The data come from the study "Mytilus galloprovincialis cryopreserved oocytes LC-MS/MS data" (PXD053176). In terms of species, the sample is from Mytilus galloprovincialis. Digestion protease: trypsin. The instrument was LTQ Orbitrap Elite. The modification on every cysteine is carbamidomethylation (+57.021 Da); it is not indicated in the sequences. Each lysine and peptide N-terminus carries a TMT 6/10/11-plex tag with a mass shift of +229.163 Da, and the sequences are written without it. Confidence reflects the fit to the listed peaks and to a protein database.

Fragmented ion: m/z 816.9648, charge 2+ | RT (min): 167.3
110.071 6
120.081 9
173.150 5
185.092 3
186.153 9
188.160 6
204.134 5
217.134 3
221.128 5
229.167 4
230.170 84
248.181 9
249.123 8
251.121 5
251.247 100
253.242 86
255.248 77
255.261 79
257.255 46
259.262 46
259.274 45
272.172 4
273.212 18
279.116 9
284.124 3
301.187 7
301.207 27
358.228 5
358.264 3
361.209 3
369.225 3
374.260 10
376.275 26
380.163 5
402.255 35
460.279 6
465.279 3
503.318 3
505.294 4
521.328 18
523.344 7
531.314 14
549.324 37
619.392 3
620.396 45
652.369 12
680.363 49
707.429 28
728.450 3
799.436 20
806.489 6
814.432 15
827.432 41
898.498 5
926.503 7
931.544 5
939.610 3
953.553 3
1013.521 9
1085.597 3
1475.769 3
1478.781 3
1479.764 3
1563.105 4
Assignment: ATFMFVSPFK (very high)
Calculated monoisotopic mass: 1631.9151 Da | Explained intensity: 43% | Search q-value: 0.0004 | Protein match: Vitellogenin domain-containing protein (MGAL_10B060088, A0A8B6F476) | Position in protein: 2546-2555 | Measured neutral mass: 1631.915 Da | Order not shown by the fragments: none
Fragment ions: 120.081 (imm. F) | 230.170 (intact tag) | 273.212 (a1) | 301.207 (b1) | 358.264 (y1-H2O) | 374.260 (a2) | 376.275 (y1) | 380.163 (internal TFM) | 402.255 (b2) | 521.328 (a3) | 523.344 (y2) | 531.314 (b3-H2O) | 549.324 (b3) | 620.396 (y3) | 652.369 (a4) | 680.363 (b4) | 707.429 (y4) | 799.436 (a5) | 827.432 (b5) | 926.503 (b6)